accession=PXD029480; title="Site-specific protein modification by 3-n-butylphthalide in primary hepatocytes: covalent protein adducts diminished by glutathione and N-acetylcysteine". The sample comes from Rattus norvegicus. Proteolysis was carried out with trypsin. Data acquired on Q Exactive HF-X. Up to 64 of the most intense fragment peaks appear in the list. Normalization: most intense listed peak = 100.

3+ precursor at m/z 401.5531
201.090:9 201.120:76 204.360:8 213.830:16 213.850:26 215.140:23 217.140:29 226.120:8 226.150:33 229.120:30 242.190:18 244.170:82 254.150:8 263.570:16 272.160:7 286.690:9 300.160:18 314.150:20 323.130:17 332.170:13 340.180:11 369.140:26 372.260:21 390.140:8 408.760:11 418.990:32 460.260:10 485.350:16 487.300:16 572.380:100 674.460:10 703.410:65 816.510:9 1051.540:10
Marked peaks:
| m/z | ion |
|---|---|
| 244.170 | y2 +PK |
| 372.260 | y3 +K |
| 485.350 | y4 +L |
| 572.380 | y5 +S |
| 286.690 | y5(2+) |
| 703.410 | y6 +M |
| 816.510 | y7 +L |
| 408.760 | y7(2+) |
| 201.090 | b2 +EA |
| 369.140 | b4-H2O |
| 229.120 | int DL |
| 242.190 | int LK |
| 300.160 | int ADL |
| 332.170 | int LMS |
Candidates:
1. EAADLMSLKPK: 99%
Modifications: none | Share of listed intensity explained: 53% | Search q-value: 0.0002 | Neutral mass: 1201.637 Da | Residues the ladder does not order: E1-A2, A3-D4, P10-K11